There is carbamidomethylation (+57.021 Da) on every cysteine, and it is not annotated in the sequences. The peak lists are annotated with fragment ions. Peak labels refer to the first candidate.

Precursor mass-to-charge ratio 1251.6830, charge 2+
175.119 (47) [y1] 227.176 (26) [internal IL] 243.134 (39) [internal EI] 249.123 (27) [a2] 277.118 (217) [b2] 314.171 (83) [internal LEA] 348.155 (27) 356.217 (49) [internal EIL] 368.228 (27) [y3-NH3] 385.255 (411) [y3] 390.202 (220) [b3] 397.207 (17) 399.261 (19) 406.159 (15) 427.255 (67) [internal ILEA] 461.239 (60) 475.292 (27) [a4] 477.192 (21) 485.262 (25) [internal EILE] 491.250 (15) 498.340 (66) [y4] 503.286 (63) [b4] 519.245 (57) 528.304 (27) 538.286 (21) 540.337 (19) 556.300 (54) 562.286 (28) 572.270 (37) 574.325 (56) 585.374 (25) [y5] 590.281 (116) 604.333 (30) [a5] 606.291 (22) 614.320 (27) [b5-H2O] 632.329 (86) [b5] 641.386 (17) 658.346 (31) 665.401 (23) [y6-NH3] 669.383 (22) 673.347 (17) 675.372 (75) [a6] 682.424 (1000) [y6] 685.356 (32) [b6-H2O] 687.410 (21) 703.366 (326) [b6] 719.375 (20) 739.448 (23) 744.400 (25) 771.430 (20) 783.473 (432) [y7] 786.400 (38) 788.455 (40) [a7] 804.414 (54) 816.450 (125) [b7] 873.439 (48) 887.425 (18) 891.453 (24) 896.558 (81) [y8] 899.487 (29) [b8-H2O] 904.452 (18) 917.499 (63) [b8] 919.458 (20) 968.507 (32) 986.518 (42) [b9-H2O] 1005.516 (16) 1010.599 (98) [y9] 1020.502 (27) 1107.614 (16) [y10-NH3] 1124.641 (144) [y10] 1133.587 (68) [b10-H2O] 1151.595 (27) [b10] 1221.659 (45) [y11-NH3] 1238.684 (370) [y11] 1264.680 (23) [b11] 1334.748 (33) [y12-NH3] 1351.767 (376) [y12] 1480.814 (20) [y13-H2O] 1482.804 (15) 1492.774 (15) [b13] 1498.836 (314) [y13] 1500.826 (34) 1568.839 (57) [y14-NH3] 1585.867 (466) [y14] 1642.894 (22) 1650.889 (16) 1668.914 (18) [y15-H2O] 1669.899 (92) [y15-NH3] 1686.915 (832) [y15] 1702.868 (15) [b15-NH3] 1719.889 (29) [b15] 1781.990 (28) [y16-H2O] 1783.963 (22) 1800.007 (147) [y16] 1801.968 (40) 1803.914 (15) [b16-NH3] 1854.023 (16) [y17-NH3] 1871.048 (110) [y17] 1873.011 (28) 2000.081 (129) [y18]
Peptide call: FEILEAITSFLNNNITPSLPLR - very strong
Modified residues: none
Elemental formula: C115H184N28O34
Theoretical neutral mass: 2501.3530 Da
Explained intensity: 85%
Bond coverage: 19 of 21
From protein: Phenylalanine ammonia-lyase 1 (PAL1, P35510)
Protein's organism: Arabidopsis thaliana
Stretches of unproven order: F1-E2, P20-L21

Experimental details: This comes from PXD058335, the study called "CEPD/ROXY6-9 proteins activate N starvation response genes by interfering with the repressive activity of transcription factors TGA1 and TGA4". In terms of species, the sample is from Arabidopsis thaliana. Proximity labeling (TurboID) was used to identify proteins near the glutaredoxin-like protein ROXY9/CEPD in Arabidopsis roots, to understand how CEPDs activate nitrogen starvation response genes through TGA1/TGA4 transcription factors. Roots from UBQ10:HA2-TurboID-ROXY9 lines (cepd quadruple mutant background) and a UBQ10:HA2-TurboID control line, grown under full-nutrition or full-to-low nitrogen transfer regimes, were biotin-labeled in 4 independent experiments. Experimental condition: strain: Col-0; material: root; treatment: biotin 150 µM, 1 h; extract: streptavidin pull-down of biotinylated proteins. The proteins had been digested by trypsin. Recorded on Q Exactive HF. Note that fragments of known charge are reported as if singly charged.